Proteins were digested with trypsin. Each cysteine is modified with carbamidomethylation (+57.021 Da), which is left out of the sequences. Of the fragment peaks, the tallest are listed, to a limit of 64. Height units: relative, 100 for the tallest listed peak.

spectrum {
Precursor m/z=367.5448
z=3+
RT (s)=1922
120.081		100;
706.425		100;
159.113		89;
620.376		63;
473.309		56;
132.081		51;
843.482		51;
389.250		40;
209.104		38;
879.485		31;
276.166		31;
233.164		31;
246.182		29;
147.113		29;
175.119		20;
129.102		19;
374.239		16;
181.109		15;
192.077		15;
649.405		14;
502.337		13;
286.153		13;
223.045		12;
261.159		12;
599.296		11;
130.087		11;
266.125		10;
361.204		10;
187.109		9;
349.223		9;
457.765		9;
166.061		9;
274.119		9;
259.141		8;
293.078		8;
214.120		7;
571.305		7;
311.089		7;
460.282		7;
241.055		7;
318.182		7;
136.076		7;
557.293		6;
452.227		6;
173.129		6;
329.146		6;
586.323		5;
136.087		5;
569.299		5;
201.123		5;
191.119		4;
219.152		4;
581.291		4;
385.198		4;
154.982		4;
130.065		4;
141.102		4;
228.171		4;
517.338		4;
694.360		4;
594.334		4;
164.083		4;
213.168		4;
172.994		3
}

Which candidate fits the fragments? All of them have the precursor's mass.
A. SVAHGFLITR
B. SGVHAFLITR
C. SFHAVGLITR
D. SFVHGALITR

Candidate A: SVAHGFLITR.

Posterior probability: 99%
Ions assigned: 120.081 -> imm. F | 159.113 -> a2+ | 175.119 -> y1+ | 181.109 -> int AH-CO | 187.109 -> b2+ | 209.104 -> int AH | 233.164 -> int FL-CO | 259.141 -> y2-NH3+ | 261.159 -> int FL | 266.125 -> int AHG | 276.166 -> y2+ | 318.182 -> int GFL | 389.250 -> y3+ | 452.227 -> b5+ | 457.765 -> y8++ | 502.337 -> y4+ | 581.291 -> b6-H2O+ | 599.296 -> b6+ | 649.405 -> y5+ | 694.360 -> b7-H2O+ | 706.425 -> y6+ | 843.482 -> y7+